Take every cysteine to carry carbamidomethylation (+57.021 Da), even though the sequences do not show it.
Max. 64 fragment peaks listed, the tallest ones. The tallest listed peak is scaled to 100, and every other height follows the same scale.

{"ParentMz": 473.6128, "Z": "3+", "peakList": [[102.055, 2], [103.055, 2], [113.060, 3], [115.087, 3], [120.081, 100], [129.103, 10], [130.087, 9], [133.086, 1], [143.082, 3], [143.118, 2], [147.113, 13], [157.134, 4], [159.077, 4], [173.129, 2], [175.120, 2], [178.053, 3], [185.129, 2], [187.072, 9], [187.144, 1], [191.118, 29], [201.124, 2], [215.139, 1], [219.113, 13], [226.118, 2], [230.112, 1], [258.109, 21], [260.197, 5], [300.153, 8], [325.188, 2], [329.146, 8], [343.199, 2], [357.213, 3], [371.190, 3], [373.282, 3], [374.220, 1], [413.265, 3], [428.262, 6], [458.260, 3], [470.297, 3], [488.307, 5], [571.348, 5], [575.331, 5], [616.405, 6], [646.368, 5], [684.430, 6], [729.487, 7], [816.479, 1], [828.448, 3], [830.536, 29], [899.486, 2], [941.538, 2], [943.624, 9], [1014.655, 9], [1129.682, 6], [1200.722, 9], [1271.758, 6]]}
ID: FAADAITLKDIIK (99%)
Modified residues: none | Calculated mass: 1417.8181 Da | Precursor mass error: -1.1 ppm | Intensity explained: 84% | Neutral mass: 1417.817 Da | Order taken from the database: none
Ions assigned: 115.087 = int(AA-CO) | 120.081 = imm F | 129.103 = y1-H2O | 130.087 = y1-NH3 | 143.082 = int(AA) | 147.113 = y1 | 157.134 = int(AI-CO) | 159.077 = int(AD-CO) | 185.129 = int(AI) | 187.072 = int(AD) | 187.144 = y3^2 | 191.118 = a2 | 215.139 = int(IT) | 219.113 = b2 | 258.109 = int(AAD) | 260.197 = y2 | 300.153 = int(DAI) | 329.146 = int(AADA) | 357.213 = int(LKD) | 371.190 = int(ADAI) | 373.282 = y3 | 458.260 = int(TLKD) | 470.297 = y4-H2O | 488.307 = y4 | 616.405 = y5 | 729.487 = y6 | 830.536 = y7 | 943.624 = y8 | 1014.655 = y9 | 1129.682 = y10 | 1200.722 = y11 | 1271.758 = y12

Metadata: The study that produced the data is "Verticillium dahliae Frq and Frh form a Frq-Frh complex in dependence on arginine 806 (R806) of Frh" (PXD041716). Species of origin: Verticillium dahliae JR2. Sample details: strain: JR2; material: mycelium; medium: simulated xylem medium; time: 2 days; extract: GFP pull-down eluate. Peptides were produced with trypsin as the protease. Instrument for these spectra: Q Exactive HF. Fragment peaks have been charge-reduced to 1+ wherever their charge could be determined.